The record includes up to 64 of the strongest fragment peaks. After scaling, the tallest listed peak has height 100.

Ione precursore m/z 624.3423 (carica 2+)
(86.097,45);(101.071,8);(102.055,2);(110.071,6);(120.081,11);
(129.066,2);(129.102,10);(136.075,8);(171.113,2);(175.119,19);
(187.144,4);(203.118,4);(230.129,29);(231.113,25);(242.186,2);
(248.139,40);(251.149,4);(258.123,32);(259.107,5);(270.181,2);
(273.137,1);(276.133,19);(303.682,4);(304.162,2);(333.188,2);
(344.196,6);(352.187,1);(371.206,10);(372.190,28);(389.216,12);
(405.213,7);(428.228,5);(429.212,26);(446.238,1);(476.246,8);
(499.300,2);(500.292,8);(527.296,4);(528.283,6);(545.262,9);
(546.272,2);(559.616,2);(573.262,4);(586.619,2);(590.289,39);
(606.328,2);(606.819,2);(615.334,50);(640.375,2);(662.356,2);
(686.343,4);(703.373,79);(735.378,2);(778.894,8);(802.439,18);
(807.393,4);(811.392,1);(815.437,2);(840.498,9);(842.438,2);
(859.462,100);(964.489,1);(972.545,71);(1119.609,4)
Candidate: QFLGVINATER
Probability correct: 0.99
Modifications: none; Calculated mass: 1246.6670 Da; Precursor error: +2.5 ppm; Backbone bonds with an ion: 10 of 10; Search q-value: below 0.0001; Order not shown by the fragments: none
Assignments:
(86.097,45) imm L/I;(101.071,8) a1;(102.055,2) imm E;(110.071,6) ?;(120.081,11) imm F;
(129.066,2) ?;(129.102,10) ?;(136.075,8) ?;(171.113,2) int LG;(175.119,19) y1;
(187.144,4) ?;(203.118,4) ?;(230.129,29) ?;(231.113,25) ?;(242.186,2) ?;
(248.139,40) a2;(251.149,4) ?;(258.123,32) b2-H2O;(259.107,5) b2-NH3;(270.181,2) int LGV;
(273.137,1) ?;(276.133,19) b2;(303.682,4) ?;(304.162,2) y2;(333.188,2) ?;
(344.196,6) ?;(352.187,1) y6 2+;(371.206,10) b3-H2O;(372.190,28) b3-NH3;(389.216,12) b3;
(405.213,7) y3;(428.228,5) b4-H2O;(429.212,26) b4-NH3;(446.238,1) b4;(476.246,8) y4;
(499.300,2) ?;(500.292,8) ?;(527.296,4) b5-H2O;(528.283,6) b5-NH3;(545.262,9) ?;
(546.272,2) ?;(559.616,2) ?;(573.262,4) y5-NH3;(586.619,2) ?;(590.289,39) y5;
(606.328,2) ?;(606.819,2) ?;(615.334,50) precursor-H2O 2+;(640.375,2) b6-H2O;(662.356,2) ?;
(686.343,4) y6-NH3;(703.373,79) y6;(735.378,2) ?;(778.894,8) ?;(802.439,18) y7;
(807.393,4) ?;(811.392,1) ?;(815.437,2) ?;(840.498,9) ?;(842.438,2) y8-NH3;
(859.462,100) y8;(964.489,1) ?;(972.545,71) y9;(1119.609,4) y10

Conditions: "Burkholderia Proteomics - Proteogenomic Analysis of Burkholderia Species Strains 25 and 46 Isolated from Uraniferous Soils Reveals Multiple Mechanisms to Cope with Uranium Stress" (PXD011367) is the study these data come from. Sampled organism(s): Burkholderia sp. H5.7(2011). Proteins were subjected to digestion with trypsin. MS/MS acquired on Q Exactive.